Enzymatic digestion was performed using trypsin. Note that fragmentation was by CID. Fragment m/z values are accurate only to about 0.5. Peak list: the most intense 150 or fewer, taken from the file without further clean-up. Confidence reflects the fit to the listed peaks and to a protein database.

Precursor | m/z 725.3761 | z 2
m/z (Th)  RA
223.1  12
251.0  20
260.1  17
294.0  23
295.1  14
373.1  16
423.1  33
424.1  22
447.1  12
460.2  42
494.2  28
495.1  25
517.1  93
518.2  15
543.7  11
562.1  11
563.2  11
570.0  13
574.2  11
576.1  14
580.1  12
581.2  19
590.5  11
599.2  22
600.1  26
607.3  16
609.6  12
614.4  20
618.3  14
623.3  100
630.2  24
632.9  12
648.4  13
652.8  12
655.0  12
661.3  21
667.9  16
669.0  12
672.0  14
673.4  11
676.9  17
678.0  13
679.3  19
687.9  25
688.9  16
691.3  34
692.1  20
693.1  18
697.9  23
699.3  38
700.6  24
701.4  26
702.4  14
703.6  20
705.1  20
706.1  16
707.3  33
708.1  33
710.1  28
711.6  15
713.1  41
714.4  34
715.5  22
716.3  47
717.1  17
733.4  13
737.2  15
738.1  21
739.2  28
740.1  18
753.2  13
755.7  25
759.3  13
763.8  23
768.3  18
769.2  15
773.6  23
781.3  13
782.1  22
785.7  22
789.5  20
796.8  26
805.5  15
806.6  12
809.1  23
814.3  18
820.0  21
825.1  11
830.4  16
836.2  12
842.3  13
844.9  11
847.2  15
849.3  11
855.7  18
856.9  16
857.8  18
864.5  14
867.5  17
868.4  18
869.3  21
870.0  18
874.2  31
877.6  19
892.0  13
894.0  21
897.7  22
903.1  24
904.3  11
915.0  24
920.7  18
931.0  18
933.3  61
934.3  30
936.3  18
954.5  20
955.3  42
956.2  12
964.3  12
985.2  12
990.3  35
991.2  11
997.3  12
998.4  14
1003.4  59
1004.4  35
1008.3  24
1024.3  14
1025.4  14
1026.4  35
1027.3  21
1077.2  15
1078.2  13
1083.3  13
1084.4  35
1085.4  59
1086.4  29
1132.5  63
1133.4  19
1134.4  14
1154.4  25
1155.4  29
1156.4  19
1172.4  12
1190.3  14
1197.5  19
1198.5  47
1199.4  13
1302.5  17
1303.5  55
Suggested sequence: GFIEEDELGSILK
Match confidence: confident
Modified residues: none | Calculated mass: 1448.7399 Da | Error: -1.5 ppm | Intensity explained: 24% | Cleavage: one end was not made by the enzyme | Residues whose order the peaks leave open: G1-F2
What each peak is:
260.1: y2
373.1: y3
460.2: y4
517.1: y5
630.2: y6
759.3: y7
1003.4: y9
1132.5: y10
623.3: y11++
447.1: b4
576.1: b5
691.3: b6
933.3: b8
990.3: b9
1303.5: b12
1172.4: b11-H2O
716.3: parent-H2O++
518.2: y5 iso1
934.3: b8 iso1
991.2: b9 iso1
1004.4: y9 iso1
1133.4: y10 iso1